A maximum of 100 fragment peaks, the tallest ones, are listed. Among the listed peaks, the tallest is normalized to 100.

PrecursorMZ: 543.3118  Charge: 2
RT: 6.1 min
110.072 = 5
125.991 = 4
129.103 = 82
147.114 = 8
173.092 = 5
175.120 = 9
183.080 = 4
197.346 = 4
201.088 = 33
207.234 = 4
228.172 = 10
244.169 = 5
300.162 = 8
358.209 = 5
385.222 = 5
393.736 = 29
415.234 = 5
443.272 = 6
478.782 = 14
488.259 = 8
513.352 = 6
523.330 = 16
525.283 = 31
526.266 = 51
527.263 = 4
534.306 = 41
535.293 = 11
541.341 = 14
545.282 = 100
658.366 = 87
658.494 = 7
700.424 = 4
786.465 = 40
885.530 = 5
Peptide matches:
1) EAVKLGGGQAR (99%)
Mods: none | Molecular formula: C45H80N16O15 | Theoretical neutral mass: 1084.5989 Da | Precursor mass error: +9.3 ppm | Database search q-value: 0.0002 | Measured neutral mass: 1084.609 Da
Peaks accounted for: 173.09 a2, 175.12 y1, 183.08 b2-H2O, 201.09 b2, 228.17 VK internal, 300.16 b3, 385.22 y8-NH3++, 393.74 y8++, 443.27 y9++, 478.78 y10++, 488.26 y5, 523.33 b5-H2O, 534.31 parent-H2O++, 541.34 b5, 545.28 y6, 658.37 y7, 786.47 y8, 885.53 y9

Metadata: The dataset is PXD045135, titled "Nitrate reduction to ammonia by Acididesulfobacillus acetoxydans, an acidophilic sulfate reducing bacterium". Origin (species): Acididesulfobacillus acetoxydans. Sample details: strain: DSM 29876; material: cells; medium: anoxic basal medium with glycerol and yeast extract; time: mid-exponential phase; treatment: sulfate as electron acceptor (20 mM sulfate). The digestion used trypsin. Fragmentation: HCD; instrument: Orbitrap Exploris 480.